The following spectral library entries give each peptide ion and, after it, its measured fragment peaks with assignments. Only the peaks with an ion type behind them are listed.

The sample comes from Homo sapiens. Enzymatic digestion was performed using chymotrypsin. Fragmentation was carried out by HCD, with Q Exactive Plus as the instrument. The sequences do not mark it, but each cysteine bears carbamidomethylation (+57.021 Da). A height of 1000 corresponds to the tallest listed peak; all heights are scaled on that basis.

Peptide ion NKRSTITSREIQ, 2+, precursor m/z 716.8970
130.050/20 (y1-NH3)|147.076/56 (y1)|226.119/24 (b2-NH3)|260.161/22 (y2)|399.244/47 (b3)|
514.285/18 (b9-NH3++)|522.798/56 (b9++)|570.295/21 (b5-NH3)|578.808/79 (b10-NH3++)|587.320/175 (b5)|
595.824/44 (y10++)|632.334/20 (y5)|635.352/61 (b11-NH3++)|643.862/146 (b11++)|651.366/24 (y11-NH3++)|
659.878/34 (y11++)|707.891/193 (precursor-H2O++)|708.385/1000 (precursor-NH3++)|733.381/34 (y6)|846.461/27 (y7)|
947.512/25 (y8)|1034.550/109 (y9)|1156.604/39 (b10-NH3)|1173.615/40 (b10)
Reliability: very strong

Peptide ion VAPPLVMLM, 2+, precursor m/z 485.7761
104.053/473 (imm(M))|143.117/139 (a2)|150.058/1000 (y1)|171.113/135 (b2)|245.131/205 (y2-H2O)|
263.141/323 (y2)|308.195/310 (internal PPL)|407.265/613 (internal PPLV)|478.300/143 (b5)|538.305/475 (internal PPLVM)|
577.370/345 (b6)|651.387/149 (internal PPLVML)|708.414/271 (b7)|800.431/127 (y7)
Reliability: strong